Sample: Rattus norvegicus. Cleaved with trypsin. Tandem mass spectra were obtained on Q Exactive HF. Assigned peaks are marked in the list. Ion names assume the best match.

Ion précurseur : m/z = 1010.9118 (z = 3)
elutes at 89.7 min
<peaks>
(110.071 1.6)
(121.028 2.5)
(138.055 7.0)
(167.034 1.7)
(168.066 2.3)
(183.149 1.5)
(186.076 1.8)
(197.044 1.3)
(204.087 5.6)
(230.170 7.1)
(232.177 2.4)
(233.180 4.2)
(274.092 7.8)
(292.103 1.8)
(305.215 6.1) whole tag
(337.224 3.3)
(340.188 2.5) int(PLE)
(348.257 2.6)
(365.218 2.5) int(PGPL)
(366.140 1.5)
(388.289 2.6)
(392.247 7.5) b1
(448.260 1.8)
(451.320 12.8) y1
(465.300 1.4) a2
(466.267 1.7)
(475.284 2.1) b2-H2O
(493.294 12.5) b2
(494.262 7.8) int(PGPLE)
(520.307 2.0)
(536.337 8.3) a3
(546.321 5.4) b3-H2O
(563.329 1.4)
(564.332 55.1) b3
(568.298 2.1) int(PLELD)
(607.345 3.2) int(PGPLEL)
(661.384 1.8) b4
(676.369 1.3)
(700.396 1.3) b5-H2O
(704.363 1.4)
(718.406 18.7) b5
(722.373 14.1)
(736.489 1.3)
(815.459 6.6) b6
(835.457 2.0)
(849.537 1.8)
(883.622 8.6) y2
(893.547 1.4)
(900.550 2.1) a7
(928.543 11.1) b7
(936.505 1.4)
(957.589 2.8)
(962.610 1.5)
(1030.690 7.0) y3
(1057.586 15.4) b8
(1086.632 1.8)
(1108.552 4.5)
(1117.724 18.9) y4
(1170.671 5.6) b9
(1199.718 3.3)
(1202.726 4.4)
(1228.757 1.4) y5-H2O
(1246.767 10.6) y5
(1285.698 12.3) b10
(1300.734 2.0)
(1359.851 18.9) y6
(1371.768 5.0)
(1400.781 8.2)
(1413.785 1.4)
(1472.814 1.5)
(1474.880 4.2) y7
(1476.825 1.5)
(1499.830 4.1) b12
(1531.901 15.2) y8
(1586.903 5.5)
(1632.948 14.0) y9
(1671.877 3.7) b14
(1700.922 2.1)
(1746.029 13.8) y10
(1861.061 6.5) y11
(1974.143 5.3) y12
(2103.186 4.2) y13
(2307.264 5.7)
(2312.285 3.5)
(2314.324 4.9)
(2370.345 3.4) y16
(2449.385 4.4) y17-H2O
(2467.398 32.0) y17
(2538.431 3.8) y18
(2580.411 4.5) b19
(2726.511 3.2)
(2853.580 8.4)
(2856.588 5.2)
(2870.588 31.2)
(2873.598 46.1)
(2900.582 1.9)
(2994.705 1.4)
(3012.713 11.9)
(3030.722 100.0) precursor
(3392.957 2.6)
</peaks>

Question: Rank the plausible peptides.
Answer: (tmtpro)-STAPGPLELDLTGDLESFK(tmtpro)K(tmtpro)
P(correct): 99%

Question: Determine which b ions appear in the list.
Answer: b1, b2, b3, b4, b5, b6, b7, b8, b9, b10, b12, b14 and b19.

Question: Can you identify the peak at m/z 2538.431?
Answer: The identity of the m/z 2538.431 peak is y18: the last 18 residues (APGPLELDLTGDLESFKK), charge 1+.

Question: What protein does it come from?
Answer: Rho GDP-dissociation inhibitor 1 (Arhgdia, Q5XI73), residues 80 to 99.